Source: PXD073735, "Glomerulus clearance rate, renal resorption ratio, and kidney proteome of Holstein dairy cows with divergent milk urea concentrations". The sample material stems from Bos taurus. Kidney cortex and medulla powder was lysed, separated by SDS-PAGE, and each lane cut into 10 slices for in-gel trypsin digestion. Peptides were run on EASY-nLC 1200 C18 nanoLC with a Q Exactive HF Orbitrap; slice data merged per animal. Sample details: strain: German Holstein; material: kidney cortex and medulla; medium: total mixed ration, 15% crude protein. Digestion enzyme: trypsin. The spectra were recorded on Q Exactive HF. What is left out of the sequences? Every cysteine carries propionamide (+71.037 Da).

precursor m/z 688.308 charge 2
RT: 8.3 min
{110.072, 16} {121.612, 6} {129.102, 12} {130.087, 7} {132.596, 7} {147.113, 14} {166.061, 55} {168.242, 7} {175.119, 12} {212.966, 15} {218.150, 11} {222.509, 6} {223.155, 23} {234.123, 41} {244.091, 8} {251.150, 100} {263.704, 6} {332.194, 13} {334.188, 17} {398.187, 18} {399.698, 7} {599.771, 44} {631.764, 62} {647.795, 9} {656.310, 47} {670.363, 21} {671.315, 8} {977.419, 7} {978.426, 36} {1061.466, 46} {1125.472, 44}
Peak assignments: 110.072 (imm(H)); 129.102 (y1-H2O); 130.087 (y1-NH3); 147.113 (y1); 218.150 (y2); 223.155 (a2); 244.091 (int EN); 251.150 (b2); 334.188 (b3-CH4SO); 398.187 (b3); 599.771 (y11-CH4SO 2+); 631.764 (y11 2+); 656.310 (precursor-CH4SO 2+); 978.426 (y9); 1061.466 (y10-CH4SO); 1125.472 (y10)
Top hit: IHM[Oxidation]GNCAENTAK - 90%
Modified residues: oxidation on M3
Monoisotopic mass: 1374.6020 Da
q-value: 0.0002
Residues the ladder does not order: G4-T10